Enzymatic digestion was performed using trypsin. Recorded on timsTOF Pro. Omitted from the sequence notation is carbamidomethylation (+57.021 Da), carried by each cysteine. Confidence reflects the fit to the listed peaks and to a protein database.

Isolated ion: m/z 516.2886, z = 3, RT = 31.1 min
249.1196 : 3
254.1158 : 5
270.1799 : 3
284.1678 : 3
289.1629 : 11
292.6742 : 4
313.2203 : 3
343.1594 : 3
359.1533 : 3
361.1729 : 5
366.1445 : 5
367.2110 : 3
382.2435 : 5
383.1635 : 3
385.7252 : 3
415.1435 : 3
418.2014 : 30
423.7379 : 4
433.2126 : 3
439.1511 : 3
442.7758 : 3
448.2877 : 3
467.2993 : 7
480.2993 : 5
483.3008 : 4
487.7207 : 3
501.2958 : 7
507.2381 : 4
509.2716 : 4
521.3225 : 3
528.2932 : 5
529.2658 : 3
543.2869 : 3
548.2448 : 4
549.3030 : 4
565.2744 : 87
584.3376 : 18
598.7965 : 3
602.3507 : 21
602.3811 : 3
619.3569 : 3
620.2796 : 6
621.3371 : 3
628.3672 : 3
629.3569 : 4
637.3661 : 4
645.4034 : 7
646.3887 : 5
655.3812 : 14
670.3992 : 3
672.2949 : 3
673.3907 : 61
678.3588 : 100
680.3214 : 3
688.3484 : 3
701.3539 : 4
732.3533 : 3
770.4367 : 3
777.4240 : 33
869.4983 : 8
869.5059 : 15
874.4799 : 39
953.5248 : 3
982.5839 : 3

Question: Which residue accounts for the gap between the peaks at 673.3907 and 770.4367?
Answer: Between the peaks lies a gap of 97.0460, matching proline (P), for which the residue mass is 97.0528.

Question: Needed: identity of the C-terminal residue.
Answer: R, arginine.

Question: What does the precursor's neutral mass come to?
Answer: By the relation M = (m/z − 1.00728) × 3, M is 1545.844 Da.

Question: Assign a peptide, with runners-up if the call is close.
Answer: KIASTTAPVIFENR
ID confidence: 99%

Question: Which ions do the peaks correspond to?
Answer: y5 (678.3588), y4 (565.2744), b7 (673.3907), y7 (874.4799), y6 (777.4240), y3 (418.2014), b6 (602.3507), b6-H2O (584.3376), b9 (869.5059), b7-H2O (655.3812), y2 (289.1629), b5 (501.2958), int ASTT (361.1729), b4-H2O (382.2435), y4-NH3 (548.2448), b5-H2O (483.3008), b6-H2O++ (292.6742), b12-NH3++ (621.3371), b8 (770.4367), b3 (313.2203), b10 (982.5839), b8++ (385.7252)